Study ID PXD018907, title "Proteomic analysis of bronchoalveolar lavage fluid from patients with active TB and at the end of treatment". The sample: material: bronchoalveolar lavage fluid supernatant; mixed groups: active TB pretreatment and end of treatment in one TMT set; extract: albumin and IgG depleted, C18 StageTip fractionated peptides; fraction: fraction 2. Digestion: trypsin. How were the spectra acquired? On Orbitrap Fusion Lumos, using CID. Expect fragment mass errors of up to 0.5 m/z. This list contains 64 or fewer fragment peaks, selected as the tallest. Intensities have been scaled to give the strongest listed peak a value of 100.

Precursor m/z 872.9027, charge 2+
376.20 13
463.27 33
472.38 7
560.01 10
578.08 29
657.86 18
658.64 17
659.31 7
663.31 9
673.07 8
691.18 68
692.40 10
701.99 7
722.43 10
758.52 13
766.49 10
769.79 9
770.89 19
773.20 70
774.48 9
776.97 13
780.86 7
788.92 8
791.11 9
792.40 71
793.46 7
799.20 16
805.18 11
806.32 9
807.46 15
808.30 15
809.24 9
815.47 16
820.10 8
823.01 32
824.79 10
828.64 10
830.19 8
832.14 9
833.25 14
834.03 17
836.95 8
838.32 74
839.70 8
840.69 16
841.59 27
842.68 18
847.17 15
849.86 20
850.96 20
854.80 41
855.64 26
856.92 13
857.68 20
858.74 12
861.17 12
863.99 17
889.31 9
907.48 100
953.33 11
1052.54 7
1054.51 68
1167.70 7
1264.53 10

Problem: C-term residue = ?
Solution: K, lysine.

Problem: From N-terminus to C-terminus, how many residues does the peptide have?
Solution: 13 amino acid residues.

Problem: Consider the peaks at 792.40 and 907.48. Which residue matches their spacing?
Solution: The interval measures 115.08 and matches aspartate (D), residue mass 115.03.

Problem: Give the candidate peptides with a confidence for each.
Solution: [Acetyl]-SGDEM[Oxidation]IFDPTMSK[TMT6plex] (99%)

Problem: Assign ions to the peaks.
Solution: 907.48 y6, 838.32 b7, 792.40 y5, 691.18 b6, 1054.51 y7, 463.27 y2, 578.08 b5, 657.86 y9^2, 863.99 precursor-H2O^2, 376.20 y1, 953.33 b8, 722.43 y10^2, 1264.53 b11-H2O, 1167.70 y8, 793.46 y5 13C